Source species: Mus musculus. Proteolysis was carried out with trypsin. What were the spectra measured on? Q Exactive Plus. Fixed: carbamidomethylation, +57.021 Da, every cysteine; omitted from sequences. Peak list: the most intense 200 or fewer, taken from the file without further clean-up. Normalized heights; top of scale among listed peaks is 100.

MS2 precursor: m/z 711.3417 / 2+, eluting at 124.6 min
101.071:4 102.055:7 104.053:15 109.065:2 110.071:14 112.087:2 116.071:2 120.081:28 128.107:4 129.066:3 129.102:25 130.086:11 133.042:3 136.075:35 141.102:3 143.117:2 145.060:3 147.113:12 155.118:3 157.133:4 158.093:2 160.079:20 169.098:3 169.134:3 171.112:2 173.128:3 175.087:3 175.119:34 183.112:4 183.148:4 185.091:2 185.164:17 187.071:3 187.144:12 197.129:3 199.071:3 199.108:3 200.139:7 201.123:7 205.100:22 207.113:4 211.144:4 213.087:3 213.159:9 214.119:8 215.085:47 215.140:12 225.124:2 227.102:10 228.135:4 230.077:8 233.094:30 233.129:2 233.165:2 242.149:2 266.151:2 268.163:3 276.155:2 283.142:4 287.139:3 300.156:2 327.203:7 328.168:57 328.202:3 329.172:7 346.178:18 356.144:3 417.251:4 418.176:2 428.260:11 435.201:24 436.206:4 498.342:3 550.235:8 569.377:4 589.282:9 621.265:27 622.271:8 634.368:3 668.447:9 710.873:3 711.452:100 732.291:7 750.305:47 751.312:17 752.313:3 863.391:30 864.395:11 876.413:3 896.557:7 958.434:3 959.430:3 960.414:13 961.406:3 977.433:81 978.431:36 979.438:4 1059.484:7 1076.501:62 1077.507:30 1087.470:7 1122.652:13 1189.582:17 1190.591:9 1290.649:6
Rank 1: MTIVNLEADMER
Match probability: 99%
Modified residues: none
Molecular formula: C58H100N16O21S2
Calculated mass: 1420.6690 Da
Matched intensity: 62%
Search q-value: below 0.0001
Protein match: Kinesin-like protein KIF21B (Kif21b, Q9QXL1)
Residues: 932-943
Protein's organism: Mus musculus
Precursor neutral mass: 1420.669 Da
Residues the ladder does not order: M1-T2, A8-D9, M10-E11
Peak assignments:
175.119: y_1
435.201: y_3
621.265: y_5
750.305: y_6
863.391: y_7
977.433: y_8
1076.501: y_9
1189.582: y_10
233.094: b_2
346.178: b_3
158.093: y_1-NH3
418.176: y_3-NH3
732.291: y_6-H2O
960.414: y_8-NH3
1059.484: y_9-NH3
215.085: b_2-H2O
328.168: b_3-H2O
205.100: a_2
185.164: int(IV-CO)
187.071: int(AD)
187.144: int(TI-CO)
197.129: int(TI-H2O)
200.139: int(NL-CO)
213.159: int(IV)
214.119: int(VN)
215.140: int(TI)
228.135: int(NL)
327.203: int(IVN)
102.055: immonium E
104.053: immonium M
112.087: immonium R-NH3
329.172: b_3-H2O 13C
436.206: y_3 13C
622.271: y_5 13C
751.312: y_6 13C
752.313: y_6 13C2
864.395: y_7 13C
978.431: y_8 13C
979.438: y_8 13C2
1077.507: y_9 13C
1190.591: y_10 13C
Apparently also in the isolation window: DGGAPEEVVAPLLR, 2+, precursor 711.88. Ions: b_3 230.077, y_4 498.342, y_5 569.377, y_6 668.447, y_8 896.557, y_10 1122.652